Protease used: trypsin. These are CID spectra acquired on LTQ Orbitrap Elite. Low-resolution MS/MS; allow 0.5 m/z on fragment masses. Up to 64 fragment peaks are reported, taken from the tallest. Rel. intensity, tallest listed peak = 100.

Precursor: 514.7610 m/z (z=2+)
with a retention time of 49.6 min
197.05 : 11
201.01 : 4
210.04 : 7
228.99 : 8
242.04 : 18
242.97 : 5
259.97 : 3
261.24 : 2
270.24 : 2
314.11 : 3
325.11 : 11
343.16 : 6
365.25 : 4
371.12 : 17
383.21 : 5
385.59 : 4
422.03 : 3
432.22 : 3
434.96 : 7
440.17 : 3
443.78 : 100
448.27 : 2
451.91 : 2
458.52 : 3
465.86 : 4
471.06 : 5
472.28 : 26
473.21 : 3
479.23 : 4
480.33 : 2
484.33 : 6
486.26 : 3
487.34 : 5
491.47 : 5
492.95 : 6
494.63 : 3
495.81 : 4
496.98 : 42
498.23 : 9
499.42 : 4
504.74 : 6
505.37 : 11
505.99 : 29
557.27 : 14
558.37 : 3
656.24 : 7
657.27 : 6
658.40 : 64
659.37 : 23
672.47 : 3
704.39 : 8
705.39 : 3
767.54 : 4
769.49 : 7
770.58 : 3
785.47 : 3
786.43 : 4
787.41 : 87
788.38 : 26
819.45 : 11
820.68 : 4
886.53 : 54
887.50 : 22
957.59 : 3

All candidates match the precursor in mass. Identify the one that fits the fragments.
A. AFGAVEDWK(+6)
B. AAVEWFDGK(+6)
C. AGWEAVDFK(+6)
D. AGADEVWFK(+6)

Candidate B: AAVEWFDGK(+6).

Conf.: 99%
Assigned peaks:
m/z 210.04: y2
m/z 242.04: b3
m/z 325.11: y3
m/z 371.12: b4
m/z 443.78: y7++
m/z 472.28: y4
m/z 473.21: y4 isotope
m/z 505.99: precursor-H2O++
m/z 557.27: b5
m/z 558.37: b5 isotope
m/z 658.40: y5
m/z 659.37: y5 isotope
m/z 704.39: b6
m/z 705.39: b6 isotope
m/z 787.41: y6
m/z 788.38: y6 isotope
m/z 819.45: b7
m/z 886.53: y7
m/z 887.50: y7 isotope
m/z 957.59: y8